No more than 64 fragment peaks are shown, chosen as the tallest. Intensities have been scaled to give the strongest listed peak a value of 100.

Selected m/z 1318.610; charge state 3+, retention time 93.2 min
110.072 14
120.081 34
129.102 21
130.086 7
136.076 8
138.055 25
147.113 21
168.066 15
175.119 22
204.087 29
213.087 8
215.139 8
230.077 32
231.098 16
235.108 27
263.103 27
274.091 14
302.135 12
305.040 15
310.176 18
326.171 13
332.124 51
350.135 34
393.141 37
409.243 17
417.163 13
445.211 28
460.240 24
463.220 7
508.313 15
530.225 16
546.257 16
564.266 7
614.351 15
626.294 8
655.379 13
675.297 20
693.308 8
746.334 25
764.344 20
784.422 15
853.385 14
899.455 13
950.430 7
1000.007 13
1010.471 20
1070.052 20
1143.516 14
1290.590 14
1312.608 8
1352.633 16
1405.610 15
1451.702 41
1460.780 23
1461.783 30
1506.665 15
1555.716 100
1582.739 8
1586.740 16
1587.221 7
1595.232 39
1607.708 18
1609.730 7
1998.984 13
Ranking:
  DFSLTEAPPGYDSVHGVSQTASVTTDFEDDEFVVYK as its M+1 isotope: 90%
Formula: C176H254N40O64
Protein: Protein mono-ADP-ribosyltransferase PARP4 (PARP4, Q9UKK3)
Position in protein: 517-552
Precursor neutral mass: 3952.808 Da (M+1 peak)
Peak annotations:
110.072	immonium H
120.081	immonium F
129.102	y1-H2O
130.086	y1-NH3
136.076	immonium Y
147.113	y1
213.087	int TE-H2O
215.139	int LT
231.098	int TE
235.108	a2
263.103	b2
302.135	int TEA
310.176	y2
332.124	b3-H2O
350.135	b3
409.243	y3
445.211	b4-H2O
463.220	b4
508.313	y4
530.225	int PPGYD
546.257	b5-H2O
564.266	b5
655.379	y5
675.297	b6-H2O
693.308	b6
746.334	b7-H2O
764.344	b7
784.422	y6
899.455	y7
1143.516	y9
1290.590	y10
1405.610	y11
1506.665	y12
1595.232	y29++
1607.708	y13

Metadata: Material from Homo sapiens was analysed. Sample conditions: material: bladder tissue; method: LC-MS/MS, Q Exactive HF. The digest was prepared with trypsin. Fragmentation was done with HCD.